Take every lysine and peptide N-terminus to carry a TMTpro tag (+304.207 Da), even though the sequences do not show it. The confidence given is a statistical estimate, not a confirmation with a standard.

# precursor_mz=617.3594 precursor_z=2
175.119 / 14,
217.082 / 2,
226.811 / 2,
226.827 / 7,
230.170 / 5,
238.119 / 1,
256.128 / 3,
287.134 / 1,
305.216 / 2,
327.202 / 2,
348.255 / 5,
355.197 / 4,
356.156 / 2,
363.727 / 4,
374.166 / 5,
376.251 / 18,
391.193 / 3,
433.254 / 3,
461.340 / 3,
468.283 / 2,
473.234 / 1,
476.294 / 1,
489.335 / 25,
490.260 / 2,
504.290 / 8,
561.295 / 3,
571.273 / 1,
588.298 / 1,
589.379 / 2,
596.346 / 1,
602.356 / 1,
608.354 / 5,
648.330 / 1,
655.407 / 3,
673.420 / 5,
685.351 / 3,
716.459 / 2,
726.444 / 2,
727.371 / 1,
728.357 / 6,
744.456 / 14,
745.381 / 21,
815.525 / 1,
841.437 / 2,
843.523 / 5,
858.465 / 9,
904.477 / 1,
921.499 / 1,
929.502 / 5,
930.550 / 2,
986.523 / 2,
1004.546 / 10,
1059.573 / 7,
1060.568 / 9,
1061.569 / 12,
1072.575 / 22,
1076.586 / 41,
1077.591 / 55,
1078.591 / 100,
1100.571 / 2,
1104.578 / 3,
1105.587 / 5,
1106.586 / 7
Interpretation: ALPSAVSER (confidence 99%)
Calculated mass: 1232.7049 Da | Explained intensity: 34% | Bonds covered: 8 of 8 | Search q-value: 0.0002
Marked peaks:
175.12  y1
238.12  internal PSA-H2O
256.13  internal PSA
287.13  y2-NH3
305.22  whole tag
348.26  a1
355.20  internal PSAV
374.17  y3-NH3
376.25  b1
391.19  y3
461.34  a2
473.23  y4-NH3
489.34  b2
490.26  y4
561.30  y5
571.27  internal PSAVSE
608.35  precursor-H2O++
648.33  y6
655.41  b4-H2O
673.42  b4
716.46  a5
726.44  b5-H2O
727.37  y7-H2O
728.36  y7-NH3
744.46  b5
745.38  y7
815.53  a6
841.44  y8-NH3
843.52  b6
858.47  y8
930.55  b7

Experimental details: Enzyme: trypsin. Instrument for these spectra: Orbitrap Fusion Lumos.